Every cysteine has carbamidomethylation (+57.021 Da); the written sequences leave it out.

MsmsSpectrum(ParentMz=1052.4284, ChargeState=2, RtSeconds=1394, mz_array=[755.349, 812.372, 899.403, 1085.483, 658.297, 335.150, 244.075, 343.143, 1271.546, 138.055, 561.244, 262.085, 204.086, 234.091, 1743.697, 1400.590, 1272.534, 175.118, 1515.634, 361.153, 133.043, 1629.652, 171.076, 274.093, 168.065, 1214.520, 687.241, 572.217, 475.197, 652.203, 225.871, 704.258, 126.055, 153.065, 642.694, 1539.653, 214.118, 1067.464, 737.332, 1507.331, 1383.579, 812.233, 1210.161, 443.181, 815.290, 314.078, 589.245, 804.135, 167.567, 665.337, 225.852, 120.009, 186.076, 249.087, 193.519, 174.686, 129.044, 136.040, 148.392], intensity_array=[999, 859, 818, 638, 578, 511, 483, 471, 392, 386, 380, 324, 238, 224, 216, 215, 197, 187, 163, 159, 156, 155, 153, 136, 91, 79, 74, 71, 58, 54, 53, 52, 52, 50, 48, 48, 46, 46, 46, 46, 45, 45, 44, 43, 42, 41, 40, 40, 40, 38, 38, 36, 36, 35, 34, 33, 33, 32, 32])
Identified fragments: 175.12 [y1+ +R], 335.15 [y2+ +C], 561.24 [y4+ +PE], 658.30 [y5+ +P], 755.35 [y6+ +P], 812.37 [y7+ +G], 899.40 [y8+ +S], 1085.48 [y9+ +W], 1214.52 [y10+ +E], 1271.55 [y11+ +G], 1400.59 [y12+ +E], 1629.65 [y14+ +ND], 1743.70 [y15+ +N], 262.09 [b2+ +CT], 361.15 [b3+ +V], 475.20 [b4+ +N], 589.25 [b5+ +N], 704.26 [b6+ +D], 737.33 [y6-H2O+], 1067.46 [y9-H2O+], 1383.58 [y12-NH3+], 244.08 [b2-H2O+], 343.14 [b3-H2O+], 572.22 [b5-NH3+], 687.24 [b6-NH3+], 815.29 [b7-H2O+], 133.04 [a1+], 234.09 [a2+], 214.12 [internal VN]
Call: CTVNNDEGEWSGPPPECR
Probability: 99%
Mods: only the fixed ones
Bonds covered: 15 of 17
Species: Homo sapiens
Precursor neutral mass: 2102.842 Da

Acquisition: The sample is from Homo sapiens. Experimental condition: material: urine; clinical group: healthy; extract: protein fraction (ultrafiltration retentate, digested); fraction: fraction 3-5; method: LC-MS/MS, Q Exactive. Fragmentation | HCD.